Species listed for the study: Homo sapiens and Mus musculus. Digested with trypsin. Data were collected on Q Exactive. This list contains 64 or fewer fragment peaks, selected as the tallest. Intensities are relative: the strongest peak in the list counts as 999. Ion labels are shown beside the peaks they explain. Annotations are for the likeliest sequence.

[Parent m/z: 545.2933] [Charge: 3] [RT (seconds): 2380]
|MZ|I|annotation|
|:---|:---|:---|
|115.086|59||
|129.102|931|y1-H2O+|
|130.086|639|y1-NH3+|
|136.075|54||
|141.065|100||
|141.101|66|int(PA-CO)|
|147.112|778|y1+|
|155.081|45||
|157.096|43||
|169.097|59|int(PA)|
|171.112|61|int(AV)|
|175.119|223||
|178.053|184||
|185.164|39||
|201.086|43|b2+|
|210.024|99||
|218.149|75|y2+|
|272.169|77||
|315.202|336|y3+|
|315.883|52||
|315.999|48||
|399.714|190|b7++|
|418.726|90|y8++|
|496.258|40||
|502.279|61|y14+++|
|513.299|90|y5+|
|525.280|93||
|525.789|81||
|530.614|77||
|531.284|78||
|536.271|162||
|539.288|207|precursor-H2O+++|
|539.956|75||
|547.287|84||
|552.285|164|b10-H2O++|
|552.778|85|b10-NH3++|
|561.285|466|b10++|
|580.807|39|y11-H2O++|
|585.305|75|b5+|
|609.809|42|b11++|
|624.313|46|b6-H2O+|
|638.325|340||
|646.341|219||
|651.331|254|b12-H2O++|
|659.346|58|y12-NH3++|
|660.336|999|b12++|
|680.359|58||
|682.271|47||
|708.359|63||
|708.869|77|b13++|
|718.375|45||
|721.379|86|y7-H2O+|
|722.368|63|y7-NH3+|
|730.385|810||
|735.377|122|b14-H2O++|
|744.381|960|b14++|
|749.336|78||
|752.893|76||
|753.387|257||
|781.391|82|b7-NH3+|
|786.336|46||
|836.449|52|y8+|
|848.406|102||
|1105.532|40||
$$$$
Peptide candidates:
- EAVREGRPPEPTPAK 99%
Formula: C70H116N22O23
Mass error: -0.2 ppm
Share of listed intensity explained: 65%
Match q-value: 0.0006
From protein: Serine/arginine repetitive matrix protein 2 (SRRM2, Q9UQ35)
Precursor neutral mass: 1632.858 Da
Residues whose order the peaks leave open: V3-E5, G6-R7, P8-E10